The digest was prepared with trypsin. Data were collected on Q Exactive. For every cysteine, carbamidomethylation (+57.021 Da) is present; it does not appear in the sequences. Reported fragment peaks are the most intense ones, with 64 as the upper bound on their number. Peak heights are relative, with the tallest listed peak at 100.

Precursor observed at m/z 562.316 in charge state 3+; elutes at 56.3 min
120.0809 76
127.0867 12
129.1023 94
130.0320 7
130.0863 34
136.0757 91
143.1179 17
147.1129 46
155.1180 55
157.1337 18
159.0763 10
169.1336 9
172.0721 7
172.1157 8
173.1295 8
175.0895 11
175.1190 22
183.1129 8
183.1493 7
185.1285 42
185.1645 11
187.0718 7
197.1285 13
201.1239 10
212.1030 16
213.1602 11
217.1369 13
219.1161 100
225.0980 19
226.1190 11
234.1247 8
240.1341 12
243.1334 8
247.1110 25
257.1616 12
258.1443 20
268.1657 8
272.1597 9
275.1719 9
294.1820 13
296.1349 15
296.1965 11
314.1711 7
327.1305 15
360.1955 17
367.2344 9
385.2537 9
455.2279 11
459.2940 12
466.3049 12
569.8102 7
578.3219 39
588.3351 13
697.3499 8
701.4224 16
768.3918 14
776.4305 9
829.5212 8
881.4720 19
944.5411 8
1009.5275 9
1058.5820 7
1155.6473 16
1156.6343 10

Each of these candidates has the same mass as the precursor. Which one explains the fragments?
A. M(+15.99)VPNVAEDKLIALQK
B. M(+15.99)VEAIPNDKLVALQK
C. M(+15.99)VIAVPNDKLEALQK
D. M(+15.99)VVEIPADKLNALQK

It is C, M(+15.99)VIAVPNDKLEALQK. The counts of b and y ions that match are 4 for A, 4 for B, 12 for C and 4 for D.

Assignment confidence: 0.99
Ions assigned:
y1 147.1129
y2 275.1719
y4 459.2940
y5 588.3351
y6 701.4224
y7 829.5212
y8 944.5411
y9 1058.5820
y10 1155.6473
y10++ 578.3219
b2 247.1110
b3 360.1955
y1-H2O 129.1023
y1-NH3 130.0863
y2-H2O 257.1616
y2-NH3 258.1443
y10-NH3++ 569.8102
b2-CH4SO 183.1129
b3-CH4SO 296.1965
b4-CH4SO 367.2344
b5-CH4SO 466.3049
a2 219.1161
internal AVP 268.1657
internal LEA 314.1711
internal PND 327.1305
internal PNDK 455.2279
internal PNDKLE 697.3499